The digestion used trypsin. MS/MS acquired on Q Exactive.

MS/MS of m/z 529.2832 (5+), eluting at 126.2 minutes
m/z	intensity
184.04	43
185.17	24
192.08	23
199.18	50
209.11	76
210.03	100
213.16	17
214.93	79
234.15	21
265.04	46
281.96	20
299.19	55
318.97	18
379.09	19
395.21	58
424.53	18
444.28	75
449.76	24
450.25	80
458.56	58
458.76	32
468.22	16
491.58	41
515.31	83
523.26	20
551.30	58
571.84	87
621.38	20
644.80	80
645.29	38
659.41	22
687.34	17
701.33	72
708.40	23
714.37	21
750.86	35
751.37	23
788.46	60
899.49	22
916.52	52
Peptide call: AHDENNAHKVGDIVLIQESKPISK [90%]
Modified residues: none
Error: -1.0 ppm
Explained intensity: 51%
Bonds covered: 10 of 23
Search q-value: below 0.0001
Observed mass: 2641.380 Da
Residues whose order the peaks leave open: A1-H2, D3-D12, S19-K20, P21-I22, S23-K24
Peak assignments: {"234.15": "y2", "444.28": "y4", "659.41": "y6", "788.46": "y7", "916.52": "y8", "458.76": "y8^2", "515.31": "y9^2", "571.84": "y10^2", "621.38": "y11^2", "209.11": "b2", "644.80": "b12^2", "701.33": "b13^2", "750.86": "b14^2", "899.49": "y8-NH3", "449.76": "y8-H2O^2", "450.25": "y8-NH3^2", "185.17": "int IV-CO", "213.16": "int IV"}